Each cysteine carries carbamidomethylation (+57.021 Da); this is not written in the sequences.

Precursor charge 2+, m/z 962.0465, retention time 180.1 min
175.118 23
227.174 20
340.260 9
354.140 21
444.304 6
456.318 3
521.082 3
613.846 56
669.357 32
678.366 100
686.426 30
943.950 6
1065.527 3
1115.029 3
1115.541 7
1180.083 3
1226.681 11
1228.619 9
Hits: {"LLILDEPTAGVDIELRR": "strong, 90%"}
Formula: C85H147N23O27
Error: -2.7 ppm
Matched intensity: 83%
Bonds covered: 7 of 16
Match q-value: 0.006
Taxon: Pseudomonas putida
Precursor neutral mass: 1922.078 Da
Annotation:
- y12^2, 678.366
- y11^2, 613.846
- y12-18^2, 669.357
- y5, 686.426
- y1, 175.118
- b2, 227.174
- y11, 1226.681
- b3, 340.260
- y3, 444.304

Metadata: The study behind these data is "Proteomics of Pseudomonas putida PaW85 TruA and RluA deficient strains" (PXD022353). The sample was sourced from Pseudomonas putida KT2440. Experimental condition: strain: PaW85 (KT2440 isogenic); material: whole cells; genotype: truA deletion; medium: M9 glucose + casamino acids; time: mid-log phase. Cleaved with trypsin. Spectra from LTQ Orbitrap XL.